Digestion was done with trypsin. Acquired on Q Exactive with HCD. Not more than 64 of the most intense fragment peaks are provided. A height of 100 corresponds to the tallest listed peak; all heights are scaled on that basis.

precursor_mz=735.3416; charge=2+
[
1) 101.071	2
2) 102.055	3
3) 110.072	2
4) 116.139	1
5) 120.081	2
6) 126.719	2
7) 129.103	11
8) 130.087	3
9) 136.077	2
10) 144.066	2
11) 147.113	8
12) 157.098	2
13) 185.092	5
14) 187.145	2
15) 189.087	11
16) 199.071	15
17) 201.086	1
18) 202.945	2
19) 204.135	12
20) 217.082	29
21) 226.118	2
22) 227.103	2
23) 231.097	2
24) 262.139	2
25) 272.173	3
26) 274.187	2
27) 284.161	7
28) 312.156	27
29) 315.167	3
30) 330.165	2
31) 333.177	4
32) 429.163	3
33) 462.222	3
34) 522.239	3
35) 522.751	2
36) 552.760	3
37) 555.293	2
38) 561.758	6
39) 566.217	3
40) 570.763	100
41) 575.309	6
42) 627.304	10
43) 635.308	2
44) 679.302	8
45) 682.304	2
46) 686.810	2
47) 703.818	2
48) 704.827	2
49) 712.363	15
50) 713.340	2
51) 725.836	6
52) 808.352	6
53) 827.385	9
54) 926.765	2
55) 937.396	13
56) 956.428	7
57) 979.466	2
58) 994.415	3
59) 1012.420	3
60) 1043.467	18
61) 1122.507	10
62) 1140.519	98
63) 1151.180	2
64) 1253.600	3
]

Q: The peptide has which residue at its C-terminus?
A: Lysine [K].

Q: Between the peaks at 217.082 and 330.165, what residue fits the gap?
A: Delta = 113.083; match: leucine or isoleucine (L/I) (residue mass 113.084).

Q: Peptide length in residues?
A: A total of 13 residues.

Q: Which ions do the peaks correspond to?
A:
m/z 147.11: y1
m/z 204.14: y2
m/z 333.18: y3
m/z 462.22: y4
m/z 575.31: y5
m/z 712.36: y6
m/z 827.39: y7
m/z 956.43: y8
m/z 1043.47: y9
m/z 522.24: y9 2+
m/z 1140.52: y10
m/z 570.76: y10 2+
m/z 1253.60: y11
m/z 627.30: y11 2+
m/z 217.08: b2
m/z 330.17: b3
m/z 129.10: y1-H2O
m/z 130.09: y1-NH3
m/z 315.17: y3-H2O
m/z 1122.51: y10-H2O
m/z 561.76: y10-H2O 2+
m/z 199.07: b2-H2O
m/z 312.16: b3-H2O
m/z 189.09: a2
m/z 157.10: internal PS-CO
m/z 185.09: internal PS
m/z 429.16: internal PSED
m/z 679.30: internal PSEDHL
m/z 102.06: immonium E
m/z 110.07: immonium H

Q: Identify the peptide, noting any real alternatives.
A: DTLPSEDHLEEGK
Certainty: very high, 99%

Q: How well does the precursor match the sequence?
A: From the calculated m/z, 735.3414, an error of +0.3 ppm follows.

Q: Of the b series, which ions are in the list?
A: b2 and b3.

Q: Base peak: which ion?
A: The m/z 570.763 peak is y10 2+, meaning the last 10 residues (PSEDHLEEGK), charge 2+.